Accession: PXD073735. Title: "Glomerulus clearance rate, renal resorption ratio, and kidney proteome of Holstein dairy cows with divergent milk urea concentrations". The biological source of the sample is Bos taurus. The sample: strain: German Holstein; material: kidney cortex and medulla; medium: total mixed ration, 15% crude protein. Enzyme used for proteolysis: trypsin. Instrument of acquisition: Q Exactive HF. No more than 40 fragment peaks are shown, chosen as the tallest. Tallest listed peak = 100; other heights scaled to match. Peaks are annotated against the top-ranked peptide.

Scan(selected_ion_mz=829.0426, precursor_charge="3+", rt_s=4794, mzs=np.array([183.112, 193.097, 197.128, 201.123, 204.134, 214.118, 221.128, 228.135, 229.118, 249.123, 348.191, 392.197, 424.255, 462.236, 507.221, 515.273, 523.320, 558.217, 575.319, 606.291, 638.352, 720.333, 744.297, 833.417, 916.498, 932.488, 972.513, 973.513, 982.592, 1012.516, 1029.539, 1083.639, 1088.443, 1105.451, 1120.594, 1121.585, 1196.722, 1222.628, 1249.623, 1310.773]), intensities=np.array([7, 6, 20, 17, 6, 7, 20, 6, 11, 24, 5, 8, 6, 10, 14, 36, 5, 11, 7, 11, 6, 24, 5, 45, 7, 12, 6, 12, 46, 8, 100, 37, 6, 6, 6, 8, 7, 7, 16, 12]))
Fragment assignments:
1029.539 → y9
833.417 → y7
515.273 → y9^2+
720.333 → y6
197.128 → internal PV
201.123 → a2
1249.623 → y11
507.221 → y4
932.488 → y8
229.118 → b2
558.217 → b5-18
606.291 → y5
392.197 → y3
1012.516 → y9-17
214.118 → internal NV
1105.451 → b9
424.255 → internal PVLN
228.135 → internal LN
638.352 → internal PVLNVD
1088.443 → b9-17
744.297 → b6-18
523.320 → internal PVLNV
Top hit: EVMDTWTNQMGYPVLNVDNMK
Estimated confidence: 0.99
Modifications: none
Intensity explained: 62%
Bonds covered: 10 of 20
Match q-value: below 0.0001
From protein: Glutamyl aminopeptidase (ENPEP, Q32LQ0)
Organism: Bos taurus
Stretches of unproven order: E1-V2, M3-Q9, G11-Y12, N19-K21
Likely co-fragmented peptide: TFVNITPAEVGILVGK [z=2] - y2 204.134, b2 249.123, b3 348.191, b4 462.236, b5 575.319, y10 982.592, y11 1083.639, y12 1196.722, y13 1310.773